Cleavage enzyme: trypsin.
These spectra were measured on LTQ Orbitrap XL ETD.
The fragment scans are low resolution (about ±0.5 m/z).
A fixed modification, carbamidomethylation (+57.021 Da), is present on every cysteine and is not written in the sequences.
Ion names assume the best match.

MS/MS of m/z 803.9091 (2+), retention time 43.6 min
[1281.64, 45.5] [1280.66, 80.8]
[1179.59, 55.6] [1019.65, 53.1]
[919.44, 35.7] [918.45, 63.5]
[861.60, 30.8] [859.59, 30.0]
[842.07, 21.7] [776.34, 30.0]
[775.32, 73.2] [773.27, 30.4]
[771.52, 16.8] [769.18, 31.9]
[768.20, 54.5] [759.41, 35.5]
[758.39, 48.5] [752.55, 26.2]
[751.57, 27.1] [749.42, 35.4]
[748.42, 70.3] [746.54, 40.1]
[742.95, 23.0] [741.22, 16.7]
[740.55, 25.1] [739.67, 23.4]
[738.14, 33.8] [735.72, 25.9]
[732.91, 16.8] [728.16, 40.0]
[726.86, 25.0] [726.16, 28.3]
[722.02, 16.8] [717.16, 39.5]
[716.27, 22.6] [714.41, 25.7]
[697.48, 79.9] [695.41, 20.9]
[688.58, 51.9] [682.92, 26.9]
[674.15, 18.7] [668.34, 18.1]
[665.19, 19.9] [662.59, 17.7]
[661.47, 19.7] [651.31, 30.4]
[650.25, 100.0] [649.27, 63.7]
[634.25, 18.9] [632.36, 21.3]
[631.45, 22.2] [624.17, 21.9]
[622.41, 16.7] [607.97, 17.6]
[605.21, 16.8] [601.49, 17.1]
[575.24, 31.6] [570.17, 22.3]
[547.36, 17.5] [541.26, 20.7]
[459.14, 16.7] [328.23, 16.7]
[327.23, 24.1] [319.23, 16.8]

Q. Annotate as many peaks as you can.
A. y3 +TAK 319.23 | y5 +DI 547.36 | y6 +N 661.47 | y7 +S 748.42 | y8 +L 861.60 | y9 +G 918.45 | y10 +T 1019.65 | y11 +C 1179.59 | y12 +T 1280.66 | y13^2+ +I 697.48 | b3 +NVI 327.23 | b7 746.54 | b8 +L 859.59 | b5-18 570.17 | y7 M+1 749.42 | y9 M+1 919.44 | y12 M+1 1281.64

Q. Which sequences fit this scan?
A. {"NVITCTGLSNDITAK": "firm, 99%"}

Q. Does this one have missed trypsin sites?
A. Zero.